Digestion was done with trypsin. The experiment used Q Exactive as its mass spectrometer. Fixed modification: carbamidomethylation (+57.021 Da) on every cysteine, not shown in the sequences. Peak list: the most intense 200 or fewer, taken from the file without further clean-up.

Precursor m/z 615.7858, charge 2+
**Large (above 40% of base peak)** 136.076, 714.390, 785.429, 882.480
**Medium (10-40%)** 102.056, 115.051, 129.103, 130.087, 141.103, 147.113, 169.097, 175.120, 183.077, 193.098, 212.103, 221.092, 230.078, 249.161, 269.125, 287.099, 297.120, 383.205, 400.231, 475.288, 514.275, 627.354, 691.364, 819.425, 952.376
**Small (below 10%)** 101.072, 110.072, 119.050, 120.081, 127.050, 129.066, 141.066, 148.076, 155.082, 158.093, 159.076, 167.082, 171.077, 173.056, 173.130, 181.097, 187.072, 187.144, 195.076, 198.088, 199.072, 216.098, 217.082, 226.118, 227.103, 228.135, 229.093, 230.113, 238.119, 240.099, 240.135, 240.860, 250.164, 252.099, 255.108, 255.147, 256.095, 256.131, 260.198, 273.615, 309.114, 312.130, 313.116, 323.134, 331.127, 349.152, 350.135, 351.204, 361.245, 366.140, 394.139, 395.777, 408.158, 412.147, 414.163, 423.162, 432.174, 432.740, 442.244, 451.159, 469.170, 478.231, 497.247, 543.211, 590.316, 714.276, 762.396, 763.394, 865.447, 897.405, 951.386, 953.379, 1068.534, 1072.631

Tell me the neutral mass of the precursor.
1229.557 Da, found by subtracting 1.00728 from the m/z and multiplying the difference by 2.

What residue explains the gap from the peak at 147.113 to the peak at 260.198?
The spacing of 113.085 matches leucine or isoleucine (L/I), whose residue mass is 113.084.

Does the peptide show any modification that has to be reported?
Yes, namely cyclisation to pyroglutamate on the N-terminus.

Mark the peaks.
m/z 147.113: y1
m/z 260.198: y2
m/z 361.245: y3
m/z 475.288: y4
m/z 590.316: y5
m/z 691.364: y6
m/z 762.396: y7
m/z 819.425: y8
m/z 183.077: b2
m/z 240.099: b3
m/z 297.120: b4
m/z 412.147: b5
m/z 469.170: b6
m/z 129.103: y1-18
m/z 130.087: y1-17
m/z 394.139: b5-18
m/z 451.159: b6-18
m/z 155.082: a2
m/z 212.103: a3
m/z 269.125: a4
m/z 230.078: int(GGD)
m/z 230.113: int(GAT)
m/z 287.099: int(GGDG)
m/z 313.116: int(TDN-18)
m/z 331.127: int(TDN)
m/z 432.174: int(TDNT)
m/z 101.072: imm(Q)
m/z 763.394: y7+i

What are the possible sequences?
{"(pyro)-QAGGDGATDNTLK": "confident"}
Likely co-fragmented peptide: YGEPASINPQR, charge 2, m/z 616.31; its peaks: y1 175.120, b2 221.092, b3 350.135, y3 400.231, y4 514.275, y6 714.390, y7 785.429, y8 882.480